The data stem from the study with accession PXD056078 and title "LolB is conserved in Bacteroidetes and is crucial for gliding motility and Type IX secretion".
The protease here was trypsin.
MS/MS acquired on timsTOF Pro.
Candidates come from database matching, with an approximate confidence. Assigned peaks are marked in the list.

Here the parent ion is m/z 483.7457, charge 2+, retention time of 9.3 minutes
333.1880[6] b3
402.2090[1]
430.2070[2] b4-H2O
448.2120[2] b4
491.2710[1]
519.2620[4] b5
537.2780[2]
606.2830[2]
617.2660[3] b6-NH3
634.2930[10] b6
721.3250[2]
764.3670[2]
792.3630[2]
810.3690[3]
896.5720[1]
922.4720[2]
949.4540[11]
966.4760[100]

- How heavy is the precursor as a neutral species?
  The value is 965.477 Da, the product of (m/z − 1.00728) and 2.

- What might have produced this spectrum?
  GFKDADWK - 0.90

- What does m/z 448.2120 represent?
  At m/z 448.2120: b4, corresponding to the first 4 residues (GFKD), charge 1+.

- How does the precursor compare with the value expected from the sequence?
  The calculated m/z equals 483.7376; accordingly, the error equals +16.7 ppm.

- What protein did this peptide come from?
  alpha-L-rhamnosidase (BKM63_19755, A0A1J7C3B8), residues 334 to 341.